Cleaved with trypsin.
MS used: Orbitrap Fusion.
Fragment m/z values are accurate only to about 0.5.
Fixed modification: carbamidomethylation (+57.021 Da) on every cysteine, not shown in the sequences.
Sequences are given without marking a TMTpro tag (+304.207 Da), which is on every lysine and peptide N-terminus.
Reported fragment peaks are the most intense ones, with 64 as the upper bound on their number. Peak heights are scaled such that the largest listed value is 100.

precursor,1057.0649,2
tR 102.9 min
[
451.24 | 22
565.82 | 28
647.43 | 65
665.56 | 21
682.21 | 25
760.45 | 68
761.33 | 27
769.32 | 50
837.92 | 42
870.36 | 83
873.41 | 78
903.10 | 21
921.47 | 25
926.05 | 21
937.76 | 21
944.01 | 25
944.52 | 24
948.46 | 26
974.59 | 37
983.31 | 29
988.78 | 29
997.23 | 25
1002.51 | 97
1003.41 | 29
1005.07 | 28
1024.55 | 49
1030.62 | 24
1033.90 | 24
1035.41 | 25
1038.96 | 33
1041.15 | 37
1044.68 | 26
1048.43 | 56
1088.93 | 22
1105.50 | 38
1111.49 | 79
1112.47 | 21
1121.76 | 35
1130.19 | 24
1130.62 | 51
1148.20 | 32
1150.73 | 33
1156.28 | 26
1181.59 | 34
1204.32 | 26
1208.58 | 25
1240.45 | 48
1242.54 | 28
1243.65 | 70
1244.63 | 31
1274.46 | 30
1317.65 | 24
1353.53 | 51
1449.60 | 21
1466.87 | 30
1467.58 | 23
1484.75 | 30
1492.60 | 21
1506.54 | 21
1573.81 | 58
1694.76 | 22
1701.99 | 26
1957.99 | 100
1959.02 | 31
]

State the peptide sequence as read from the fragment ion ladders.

Since the precursor at m/z 1057.0649 has charge 2+, its neutral mass is 2112.115 Da.

y ladder as read from the C-terminus, with water plus a proton (19.018) as the base:
y ion 682.21: +663.19 = an unread stretch
y ion 769.32: +87.11 = S
y ion 870.36: +101.04 = T
y ion 983.31: +112.95 = L/I
y ion 1111.49: +128.18 = a mass that would fit Q, or A + G
y ion 1240.45: +128.96 = E
y ion 1353.53: +113.08 = L/I
y ion 1466.87: +113.34 = L/I
y ion 1694.76: +227.89 = a mass that would fit D + L/I, or E + V, or M + P, or N + N
Between the last y ion and the whole peptide (MH+): 418.36 = N with the terminal +304.21

Take a proton (1.007) as the start and read the b series from the N-terminus:
b ion 647.43: +646.42 = a mass that would fit R + W, after taking off the terminal +304.21
b ion 760.45: +113.02 = L/I
b ion 873.41: +112.96 = L/I
b ion 1002.51: +129.10 = E
b ion 1130.62: +128.11 = a mass that would fit Q, or A + G
b ion 1243.65: +113.03 = L/I
b ion 1573.81: +330.16 = an unread stretch
b ion 1701.99: +128.18 = Q
b ion 1957.99: +256.00 = maybe Q + Q
Remaining mass between the last b ion and MH+ - H2O: 137.12 = H

Joining the ladders at b 1573.81 and y 682.21: 141.89 = maybe A + A

Sequence with mass gaps: N<gap 227.89>LLE<gap 128.11>LTS<gap 141.89>Q<gap 256.00>H. Leu and Ile weigh the same, so both are written L.

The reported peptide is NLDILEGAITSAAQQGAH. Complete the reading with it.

Gap 227.89 -> LD (228.111)
Gap 128.11 -> GA (128.059)
Gap 141.89 -> AA (142.074)
Gap 256.00 -> QGA (256.117)
Peptide mass: 2112.114 Da (calculated).

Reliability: 99%
Matched peaks: 647.43 -> b3, 682.21 -> y7, 760.45 -> b4, 761.33 -> b4 isotope, 769.32 -> y8, 870.36 -> y9, 873.41 -> b5, 983.31 -> y10, 1002.51 -> b6, 1003.41 -> b6 isotope, 1048.43 -> parent-H2O²⁺, 1111.49 -> y12, 1112.47 -> y12 isotope, 1130.62 -> b8, 1240.45 -> y13, 1243.65 -> b9, 1244.63 -> b9 isotope, 1353.53 -> y14, 1449.60 -> y15-NH3, 1466.87 -> y15, 1484.75 -> b12-H2O, 1573.81 -> b13, 1694.76 -> y17, 1701.99 -> b14, 1957.99 -> b17, 1959.02 -> b17 isotope